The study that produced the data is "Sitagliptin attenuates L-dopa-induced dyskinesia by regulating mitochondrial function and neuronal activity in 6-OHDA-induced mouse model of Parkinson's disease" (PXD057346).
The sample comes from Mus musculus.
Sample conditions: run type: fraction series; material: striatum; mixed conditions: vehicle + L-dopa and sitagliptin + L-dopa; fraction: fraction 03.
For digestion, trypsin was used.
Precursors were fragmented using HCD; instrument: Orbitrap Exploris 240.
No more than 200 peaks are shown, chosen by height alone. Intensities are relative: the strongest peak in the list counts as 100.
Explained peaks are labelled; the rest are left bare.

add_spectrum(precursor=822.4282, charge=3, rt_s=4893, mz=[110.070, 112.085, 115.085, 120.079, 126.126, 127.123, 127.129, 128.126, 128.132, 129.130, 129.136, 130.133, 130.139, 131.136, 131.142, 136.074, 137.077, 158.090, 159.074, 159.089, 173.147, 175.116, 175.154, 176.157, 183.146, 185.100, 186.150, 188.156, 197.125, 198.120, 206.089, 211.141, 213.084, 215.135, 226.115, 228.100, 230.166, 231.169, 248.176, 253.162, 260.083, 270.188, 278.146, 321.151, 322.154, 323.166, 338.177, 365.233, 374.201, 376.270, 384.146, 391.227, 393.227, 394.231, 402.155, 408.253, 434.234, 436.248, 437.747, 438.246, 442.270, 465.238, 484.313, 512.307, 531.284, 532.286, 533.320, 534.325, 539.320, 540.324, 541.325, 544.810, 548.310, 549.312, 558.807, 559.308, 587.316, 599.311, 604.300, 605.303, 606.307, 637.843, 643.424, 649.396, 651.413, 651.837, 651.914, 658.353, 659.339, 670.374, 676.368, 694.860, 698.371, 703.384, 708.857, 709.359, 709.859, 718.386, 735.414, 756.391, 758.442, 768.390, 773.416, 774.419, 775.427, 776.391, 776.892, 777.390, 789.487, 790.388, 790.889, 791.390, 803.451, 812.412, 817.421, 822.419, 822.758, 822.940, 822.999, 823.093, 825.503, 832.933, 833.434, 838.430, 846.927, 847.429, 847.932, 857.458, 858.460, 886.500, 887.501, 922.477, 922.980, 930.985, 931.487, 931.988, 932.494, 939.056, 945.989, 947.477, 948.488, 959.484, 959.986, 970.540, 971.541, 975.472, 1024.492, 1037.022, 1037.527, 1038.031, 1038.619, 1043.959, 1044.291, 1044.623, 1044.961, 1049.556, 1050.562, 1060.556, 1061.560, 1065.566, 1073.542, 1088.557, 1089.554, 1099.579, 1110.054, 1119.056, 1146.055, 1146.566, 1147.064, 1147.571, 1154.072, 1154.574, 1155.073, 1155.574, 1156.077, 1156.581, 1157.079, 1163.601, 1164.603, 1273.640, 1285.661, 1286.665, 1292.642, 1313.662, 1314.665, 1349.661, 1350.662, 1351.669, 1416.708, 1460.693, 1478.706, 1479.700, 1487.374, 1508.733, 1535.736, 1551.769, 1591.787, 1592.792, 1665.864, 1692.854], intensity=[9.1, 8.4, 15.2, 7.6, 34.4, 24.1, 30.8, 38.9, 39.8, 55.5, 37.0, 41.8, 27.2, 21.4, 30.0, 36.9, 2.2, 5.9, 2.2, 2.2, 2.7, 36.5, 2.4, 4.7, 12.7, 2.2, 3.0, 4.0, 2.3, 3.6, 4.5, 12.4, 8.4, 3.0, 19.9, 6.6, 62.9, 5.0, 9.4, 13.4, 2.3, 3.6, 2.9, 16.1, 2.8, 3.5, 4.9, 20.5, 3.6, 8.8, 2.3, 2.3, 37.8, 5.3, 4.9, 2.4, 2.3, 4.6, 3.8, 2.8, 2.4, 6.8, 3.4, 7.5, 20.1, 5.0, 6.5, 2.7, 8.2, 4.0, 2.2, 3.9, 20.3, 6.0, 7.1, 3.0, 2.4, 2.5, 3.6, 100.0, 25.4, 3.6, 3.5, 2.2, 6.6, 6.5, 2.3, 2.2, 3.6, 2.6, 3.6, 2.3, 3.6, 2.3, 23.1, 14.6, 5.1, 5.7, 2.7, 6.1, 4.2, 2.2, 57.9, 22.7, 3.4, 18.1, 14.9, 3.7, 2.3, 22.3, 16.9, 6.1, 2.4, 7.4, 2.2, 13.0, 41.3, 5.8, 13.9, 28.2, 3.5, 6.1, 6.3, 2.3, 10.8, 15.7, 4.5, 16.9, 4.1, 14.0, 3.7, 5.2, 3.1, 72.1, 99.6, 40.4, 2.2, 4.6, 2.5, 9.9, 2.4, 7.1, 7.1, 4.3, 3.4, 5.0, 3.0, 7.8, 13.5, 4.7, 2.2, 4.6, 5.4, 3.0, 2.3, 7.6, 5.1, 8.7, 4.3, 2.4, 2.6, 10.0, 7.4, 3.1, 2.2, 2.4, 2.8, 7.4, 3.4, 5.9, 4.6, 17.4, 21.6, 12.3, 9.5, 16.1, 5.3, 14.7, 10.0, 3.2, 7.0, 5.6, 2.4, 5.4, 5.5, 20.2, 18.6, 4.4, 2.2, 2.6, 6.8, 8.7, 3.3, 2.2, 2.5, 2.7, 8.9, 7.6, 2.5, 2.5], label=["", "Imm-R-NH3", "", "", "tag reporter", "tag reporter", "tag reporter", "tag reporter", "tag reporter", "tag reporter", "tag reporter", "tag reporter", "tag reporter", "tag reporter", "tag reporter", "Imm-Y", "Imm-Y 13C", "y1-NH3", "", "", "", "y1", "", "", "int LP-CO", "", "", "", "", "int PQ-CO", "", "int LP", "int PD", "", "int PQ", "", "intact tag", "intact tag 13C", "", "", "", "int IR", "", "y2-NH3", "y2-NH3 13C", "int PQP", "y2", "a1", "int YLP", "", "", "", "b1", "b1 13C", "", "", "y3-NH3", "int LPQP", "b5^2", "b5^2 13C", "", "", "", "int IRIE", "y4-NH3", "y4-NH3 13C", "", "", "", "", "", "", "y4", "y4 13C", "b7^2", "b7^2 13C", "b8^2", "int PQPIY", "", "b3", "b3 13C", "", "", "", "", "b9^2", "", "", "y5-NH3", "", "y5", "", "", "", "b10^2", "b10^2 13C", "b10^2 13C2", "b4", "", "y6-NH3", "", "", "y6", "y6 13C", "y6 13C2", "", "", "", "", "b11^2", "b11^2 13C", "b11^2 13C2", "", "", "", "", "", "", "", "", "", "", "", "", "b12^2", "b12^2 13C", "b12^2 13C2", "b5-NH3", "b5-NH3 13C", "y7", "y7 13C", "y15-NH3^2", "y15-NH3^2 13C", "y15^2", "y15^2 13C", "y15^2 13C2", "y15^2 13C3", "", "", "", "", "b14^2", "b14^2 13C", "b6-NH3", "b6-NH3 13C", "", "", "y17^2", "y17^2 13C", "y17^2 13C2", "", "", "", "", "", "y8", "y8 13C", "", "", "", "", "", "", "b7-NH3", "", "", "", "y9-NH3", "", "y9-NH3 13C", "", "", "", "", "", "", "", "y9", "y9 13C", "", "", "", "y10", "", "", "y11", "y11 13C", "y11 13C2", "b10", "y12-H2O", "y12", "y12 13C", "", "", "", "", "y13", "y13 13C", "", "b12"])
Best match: [TMT6plex]-YPDIRIEGENYLPQPIYR [0.99]
Modifications: a TMT 6/10/11-plex tag on the N-terminus; Molecular formula: C111[13C]4H174N27[15N]O32; Mass error: -13.2 ppm; Intensity explained: 73%; Bonds covered: 15 of 17; Protein: Thioredoxin reductase-like selenoprotein T (Selenot, P62342); Species: Mus musculus